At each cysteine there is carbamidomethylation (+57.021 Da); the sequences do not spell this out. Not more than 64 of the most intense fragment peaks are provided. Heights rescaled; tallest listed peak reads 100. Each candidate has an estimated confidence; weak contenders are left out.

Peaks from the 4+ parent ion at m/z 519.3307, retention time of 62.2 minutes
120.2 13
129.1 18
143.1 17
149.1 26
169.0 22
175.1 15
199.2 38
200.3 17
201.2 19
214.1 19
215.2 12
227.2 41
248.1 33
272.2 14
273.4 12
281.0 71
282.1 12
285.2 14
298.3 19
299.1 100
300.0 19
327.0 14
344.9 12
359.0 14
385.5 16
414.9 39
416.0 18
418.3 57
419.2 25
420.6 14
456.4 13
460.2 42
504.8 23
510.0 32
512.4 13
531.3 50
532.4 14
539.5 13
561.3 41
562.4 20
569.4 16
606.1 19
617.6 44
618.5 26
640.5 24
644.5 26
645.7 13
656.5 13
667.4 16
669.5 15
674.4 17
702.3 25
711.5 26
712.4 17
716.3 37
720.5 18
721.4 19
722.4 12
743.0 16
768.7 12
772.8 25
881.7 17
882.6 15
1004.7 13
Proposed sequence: LLAEGKKPIQGVPVLLGITK
Match probability: 99%
Mods: none | Molecular formula: C97H172N24O25 | Calculated monoisotopic mass: 2073.2925 Da | Precursor mass error: +0.6 ppm | Intensity explained: 28% | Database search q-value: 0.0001 | Taxon: Methylorubrum extorquens
Interpreted peaks: 129.1 (y1-H2O), 199.2 (a2), 227.2 (b2), 248.1 (y2), 298.3 (b3), 418.3 (y4), 531.3 (y5), 532.4 (y5 isotope), 617.6 (b12^2+), 644.5 (y6), 645.7 (y6 isotope), 716.3 (b14^2+), 772.8 (b15^2+)

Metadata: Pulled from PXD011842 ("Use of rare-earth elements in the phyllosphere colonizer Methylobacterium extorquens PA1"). This sample is of Methylorubrum extorquens PA1 origin. The study examines how rare-earth elements such as La3+ regulate methanol dehydrogenases and other proteins in the phyllosphere bacterium Methylobacterium extorquens PA1. Proteomes of bacteria recovered from Arabidopsis thaliana leaves (in planta) were compared with those of bacteria grown on plates, and La3+-regulated proteins were identified in defined media. Recorded for this sample: strain: PA1; material: bacterial cells; setting: in planta (Arabidopsis thaliana phyllosphere). Proteins were cut into peptides with trypsin. Precursors were fragmented using HCD; instrument: Orbitrap Fusion. Low-resolution MS/MS; allow 0.5 m/z on fragment masses.